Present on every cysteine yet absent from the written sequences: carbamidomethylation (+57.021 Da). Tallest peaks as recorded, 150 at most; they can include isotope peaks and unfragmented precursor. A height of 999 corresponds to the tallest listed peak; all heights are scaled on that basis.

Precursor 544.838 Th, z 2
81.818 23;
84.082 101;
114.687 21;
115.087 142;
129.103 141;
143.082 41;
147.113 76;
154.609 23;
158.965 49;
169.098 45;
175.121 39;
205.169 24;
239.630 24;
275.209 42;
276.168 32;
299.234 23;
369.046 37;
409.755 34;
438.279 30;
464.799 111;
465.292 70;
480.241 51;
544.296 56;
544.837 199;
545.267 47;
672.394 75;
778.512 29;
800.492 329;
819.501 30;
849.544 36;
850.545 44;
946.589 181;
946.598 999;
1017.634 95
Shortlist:
* AAPAIRPHKK (confident)
Modified residues: none | Chemical formula: C49H85N17O11 | Explained intensity: 63% | Source protein: Transcription antitermination protein NusB (nusB, A0A6S5JRH4) | Position in protein: 130-139 | Species: Enterobacter cloacae
Peaks accounted for: Imm-K-NH3 84.082, a(2) 115.087, y(1)-H2O 129.103, b(2) 143.082, y(1) 147.113, internal AP 169.098, y(2) 275.209, y(8)-NH3^2+ 465.292, precursor^2+ 544.837, internal PAIRPH 672.394, y(6) 778.512, y(7) 849.544, y(8) 946.598, y(9) 1017.634

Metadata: The sample was prepared from Enterobacter cloacae. Experimental condition: strain: ATCC 23355; material: cell lysate; extract: streptavidin enrichment of click-labelled proteins. enzyme=trypsin. Spectra were acquired on Q Exactive Plus. Fragment peaks have been charge-reduced to 1+ wherever their charge could be determined.